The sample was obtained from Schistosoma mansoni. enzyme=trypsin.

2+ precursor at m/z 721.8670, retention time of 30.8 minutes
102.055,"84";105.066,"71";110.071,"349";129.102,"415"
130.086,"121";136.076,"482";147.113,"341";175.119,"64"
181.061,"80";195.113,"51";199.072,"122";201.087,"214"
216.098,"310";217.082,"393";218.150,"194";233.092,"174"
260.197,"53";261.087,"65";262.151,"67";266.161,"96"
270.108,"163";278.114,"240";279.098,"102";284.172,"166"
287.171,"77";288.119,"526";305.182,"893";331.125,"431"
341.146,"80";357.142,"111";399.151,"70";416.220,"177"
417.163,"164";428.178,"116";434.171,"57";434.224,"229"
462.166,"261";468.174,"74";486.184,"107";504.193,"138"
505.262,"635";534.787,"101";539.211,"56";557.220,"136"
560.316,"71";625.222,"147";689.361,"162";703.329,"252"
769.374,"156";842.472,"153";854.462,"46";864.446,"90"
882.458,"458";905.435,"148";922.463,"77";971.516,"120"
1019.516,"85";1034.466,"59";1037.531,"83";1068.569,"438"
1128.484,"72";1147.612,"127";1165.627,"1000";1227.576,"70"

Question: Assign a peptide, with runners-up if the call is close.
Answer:
1) YNPPEGTTSVLHK - 99%

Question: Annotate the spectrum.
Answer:
| m/z | ion |
|---|---|
| 102.055 | immonium E |
| 110.071 | immonium H |
| 129.102 | y1-H2O |
| 130.086 | y1-NH3 |
| 136.076 | immonium Y |
| 147.113 | y1 |
| 261.087 | b2-NH3 |
| 266.161 | y2-H2O |
| 270.108 | internal EGT-H2O |
| 278.114 | b2 |
| 284.172 | y2 |
| 288.119 | internal EGT |
| 534.787 | y10(2+) |
| 842.472 | y8 |
| 971.516 | y9 |
| 1068.569 | y10 |
| 1147.612 | y11-H2O |
| 1165.627 | y11 |

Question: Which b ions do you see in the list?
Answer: b2.